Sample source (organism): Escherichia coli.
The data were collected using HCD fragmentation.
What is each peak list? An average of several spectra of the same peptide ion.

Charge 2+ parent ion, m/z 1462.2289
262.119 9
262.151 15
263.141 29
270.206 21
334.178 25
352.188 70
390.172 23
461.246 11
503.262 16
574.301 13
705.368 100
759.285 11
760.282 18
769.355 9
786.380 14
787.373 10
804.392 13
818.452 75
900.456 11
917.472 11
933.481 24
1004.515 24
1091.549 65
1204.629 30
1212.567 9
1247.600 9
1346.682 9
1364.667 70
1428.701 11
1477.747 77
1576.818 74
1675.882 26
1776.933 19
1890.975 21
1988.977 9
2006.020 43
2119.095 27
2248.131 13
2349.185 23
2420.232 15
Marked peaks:
b2	262.119
y2	262.151
y4	461.246
b4	503.262
b5	574.301
y6	705.368
b7-H2O	786.380
b7-H2O iso1	787.373
b7	804.392
y7	818.452
b8	917.472
y8	933.481
y9	1004.515
y10	1091.549
y11	1204.629
y12	1364.667
b13-H2O	1428.701
y13	1477.747
y14	1576.818
y15	1675.882
y16	1776.933
y18-H2O	1988.977
Peptide: FNQLATEIDN[+0.9840]TVVLC[+57.0215]ISADLPFAQSR [0.98]
Mods: deamidation on N10 and carbamidomethylation on C15
Molecular formula: C128H203N33O43S
Bond coverage: 18 of 25
Protein's organism: Escherichia coli